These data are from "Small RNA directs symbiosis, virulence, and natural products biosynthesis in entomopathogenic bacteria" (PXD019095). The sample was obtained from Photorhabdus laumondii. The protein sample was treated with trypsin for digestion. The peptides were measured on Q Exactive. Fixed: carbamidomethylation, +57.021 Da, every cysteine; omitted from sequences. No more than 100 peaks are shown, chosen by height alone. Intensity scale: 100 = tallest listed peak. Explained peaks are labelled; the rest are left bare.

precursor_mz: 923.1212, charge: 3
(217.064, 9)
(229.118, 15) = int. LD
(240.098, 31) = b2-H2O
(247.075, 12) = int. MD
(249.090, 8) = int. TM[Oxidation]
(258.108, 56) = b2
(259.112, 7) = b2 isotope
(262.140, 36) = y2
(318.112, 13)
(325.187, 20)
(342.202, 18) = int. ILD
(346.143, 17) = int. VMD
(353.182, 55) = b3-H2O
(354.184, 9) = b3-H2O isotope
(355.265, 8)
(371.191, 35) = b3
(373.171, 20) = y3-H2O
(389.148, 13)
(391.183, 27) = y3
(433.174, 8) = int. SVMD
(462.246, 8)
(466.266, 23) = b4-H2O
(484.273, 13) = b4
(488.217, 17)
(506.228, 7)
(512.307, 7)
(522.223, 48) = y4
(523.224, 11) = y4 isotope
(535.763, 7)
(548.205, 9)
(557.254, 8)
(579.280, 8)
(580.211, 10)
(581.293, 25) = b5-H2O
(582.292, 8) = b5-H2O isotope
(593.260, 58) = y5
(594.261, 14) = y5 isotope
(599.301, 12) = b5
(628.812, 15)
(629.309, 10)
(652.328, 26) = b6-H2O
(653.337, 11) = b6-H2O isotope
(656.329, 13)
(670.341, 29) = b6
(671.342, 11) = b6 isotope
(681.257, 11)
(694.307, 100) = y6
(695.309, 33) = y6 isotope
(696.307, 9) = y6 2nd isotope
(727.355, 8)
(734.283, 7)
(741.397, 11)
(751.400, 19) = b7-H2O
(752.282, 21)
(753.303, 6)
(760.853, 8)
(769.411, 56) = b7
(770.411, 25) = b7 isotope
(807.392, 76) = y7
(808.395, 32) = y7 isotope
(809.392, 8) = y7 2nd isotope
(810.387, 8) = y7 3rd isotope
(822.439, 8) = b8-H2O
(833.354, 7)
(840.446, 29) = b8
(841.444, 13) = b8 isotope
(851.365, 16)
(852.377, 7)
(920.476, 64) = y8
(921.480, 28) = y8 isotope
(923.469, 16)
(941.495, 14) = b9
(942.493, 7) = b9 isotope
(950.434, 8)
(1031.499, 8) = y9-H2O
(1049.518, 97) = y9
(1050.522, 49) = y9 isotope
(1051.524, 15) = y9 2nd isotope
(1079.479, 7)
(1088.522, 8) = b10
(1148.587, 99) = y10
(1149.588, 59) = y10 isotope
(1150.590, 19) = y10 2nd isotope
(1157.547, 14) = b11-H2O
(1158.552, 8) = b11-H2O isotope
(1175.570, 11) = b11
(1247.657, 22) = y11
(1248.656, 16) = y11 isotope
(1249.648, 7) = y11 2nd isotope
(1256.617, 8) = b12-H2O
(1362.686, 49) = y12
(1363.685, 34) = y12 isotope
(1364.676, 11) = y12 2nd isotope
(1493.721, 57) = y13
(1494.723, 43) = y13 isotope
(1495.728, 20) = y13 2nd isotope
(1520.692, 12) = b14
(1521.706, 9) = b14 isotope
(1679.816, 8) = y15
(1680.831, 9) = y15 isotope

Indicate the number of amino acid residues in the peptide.
It contains 25 residues.

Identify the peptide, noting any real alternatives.
EQILDAVATM[Oxidation]SVMDVVELITAMEDK [0.99]

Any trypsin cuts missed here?
Zero.

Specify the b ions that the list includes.
b2, b3, b4, b5, b6, b7, b8, b9, b10, b11 and b14.